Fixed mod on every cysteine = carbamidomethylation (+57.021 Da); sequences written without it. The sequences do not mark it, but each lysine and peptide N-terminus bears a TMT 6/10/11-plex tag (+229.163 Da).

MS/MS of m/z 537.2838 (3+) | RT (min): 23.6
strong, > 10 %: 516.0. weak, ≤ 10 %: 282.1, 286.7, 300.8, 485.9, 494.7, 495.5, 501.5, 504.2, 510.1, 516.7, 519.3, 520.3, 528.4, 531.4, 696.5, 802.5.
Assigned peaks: 300.8 -> b3^2, 531.4 -> p-H2O^3
Possible sequences:
1. RVDLM[Oxidation]M[Oxidation]NVNTR | 0.60
Measured neutral mass: 1608.830 Da

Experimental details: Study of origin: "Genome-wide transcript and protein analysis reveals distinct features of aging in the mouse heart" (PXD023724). Sample species: Mus musculus. Cross-sectional aging study of hearts from genetically diverse Diversity Outbred mice at 6, 12 and 18 months of age, combining transcriptome and TMT proteome data to find age-related changes and genetic loci modulating them. Ten mice of mixed age and sex were labelled per TMT 10-plex batch, and each batch was fractionated. Sample details: strain: Diversity Outbred; material: heart; mixed in run: 10 mice of ages 6, 12 and 18 months, both sexes. The protease here was trypsin. These are CID spectra acquired on Orbitrap Fusion. Fragment masses are of low resolution, good to about 0.5 m/z.